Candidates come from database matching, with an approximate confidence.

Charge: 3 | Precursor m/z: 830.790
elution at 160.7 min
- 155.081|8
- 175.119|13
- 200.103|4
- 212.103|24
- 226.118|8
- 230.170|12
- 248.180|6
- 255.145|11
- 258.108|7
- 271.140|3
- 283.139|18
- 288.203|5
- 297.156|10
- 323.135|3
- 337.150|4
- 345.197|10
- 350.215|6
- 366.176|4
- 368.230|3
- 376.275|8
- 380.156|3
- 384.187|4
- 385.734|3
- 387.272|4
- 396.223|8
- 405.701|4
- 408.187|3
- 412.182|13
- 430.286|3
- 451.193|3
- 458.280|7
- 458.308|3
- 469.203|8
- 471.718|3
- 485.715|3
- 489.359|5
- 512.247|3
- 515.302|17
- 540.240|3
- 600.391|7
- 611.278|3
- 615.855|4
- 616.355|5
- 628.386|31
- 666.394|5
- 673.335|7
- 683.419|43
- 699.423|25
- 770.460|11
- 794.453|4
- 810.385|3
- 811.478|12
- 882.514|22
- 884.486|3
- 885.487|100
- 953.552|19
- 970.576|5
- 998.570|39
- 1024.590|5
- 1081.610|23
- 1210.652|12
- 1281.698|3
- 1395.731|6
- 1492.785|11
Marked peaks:
internal PG 155.081
y1 175.119
internal AQ 200.103
internal PGG 212.103
internal QP 226.118
tag ion 230.170
internal AAD 258.108
internal AAQ 271.140
internal PGGA 283.139
y2 288.203
internal AQP 297.156
b1 345.197
y3 387.272
internal PQAV 396.223
internal PGGAE 412.182
a2 430.286
b2 458.280
y4 458.308
internal PGGAEG 469.203
b3 515.302
a4 600.391
b4 628.386
y6-NH3 666.394
y6 683.419
b5 699.423
b6 770.460
y7-NH3 794.453
y7 811.478
y8 882.514
b7 885.487
y9 953.552
a8 970.576
b8 998.570
y10 1024.590
y11 1081.610
y12 1210.652
y13 1281.698
y15 1395.731
y16 1492.785
Proposed sequence: [+229.1629]-DLGLAADLPGGAEGAAAQPQAVLR - 0.99
Modified residues: a TMT 6/10/11-plex tag on the N-terminus
Calculated mass: 2489.3441 Da
Bond coverage: 21 of 23
Precursor neutral mass: 2489.348 Da

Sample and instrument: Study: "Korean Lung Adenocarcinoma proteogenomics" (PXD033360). The material is from Homo sapiens. Recorded for this sample: material: lung tissue; clinical group: never-smoker lung adenocarcinoma without EGFR or ALK alteration; extract: tryptic peptides, high-pH reversed-phase fraction, global proteome; fraction: 8. Enzymatic digestion was performed using trypsin. Mass spectrometer Q Exactive, fragmentation HCD.